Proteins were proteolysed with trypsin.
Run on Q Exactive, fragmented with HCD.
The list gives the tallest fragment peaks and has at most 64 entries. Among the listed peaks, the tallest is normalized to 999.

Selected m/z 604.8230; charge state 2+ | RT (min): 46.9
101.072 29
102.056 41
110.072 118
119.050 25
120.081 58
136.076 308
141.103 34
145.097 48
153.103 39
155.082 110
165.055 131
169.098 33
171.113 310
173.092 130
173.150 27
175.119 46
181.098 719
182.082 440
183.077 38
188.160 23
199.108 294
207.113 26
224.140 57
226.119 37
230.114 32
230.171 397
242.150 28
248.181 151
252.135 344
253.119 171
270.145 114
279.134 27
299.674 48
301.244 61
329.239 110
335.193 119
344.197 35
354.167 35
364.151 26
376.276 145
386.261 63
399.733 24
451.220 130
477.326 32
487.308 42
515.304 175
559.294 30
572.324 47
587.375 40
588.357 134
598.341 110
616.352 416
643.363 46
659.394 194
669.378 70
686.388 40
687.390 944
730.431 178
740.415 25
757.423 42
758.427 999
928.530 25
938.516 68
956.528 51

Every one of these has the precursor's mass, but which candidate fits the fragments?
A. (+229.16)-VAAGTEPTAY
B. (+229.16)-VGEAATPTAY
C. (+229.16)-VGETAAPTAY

(C)

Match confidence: 99%
Annotation:
  102.06 Imm-E
  136.08 Imm-Y
  141.10 int AP-CO
  145.10 int TA-CO
  155.08 int TA-H2O
  169.10 int AP
  171.11 int PT-CO
  173.09 int TA
  181.10 int PT-H2O
  182.08 y1
  199.11 int PT
  230.17 tag ion
  252.14 int APT-H2O
  253.12 y2
  270.15 int APT
  301.24 a1
  329.24 b1
  354.17 y3
  386.26 b2
  451.22 y4
  487.31 a3
  515.30 b3
  588.36 a4
  598.34 b4-H2O
  616.35 b4
  659.39 a5
  669.38 b5-H2O
  687.39 b5
  730.43 a6
  740.42 b6-H2O
  758.43 b6
  928.53 a8
  938.52 b8-H2O
  956.53 b8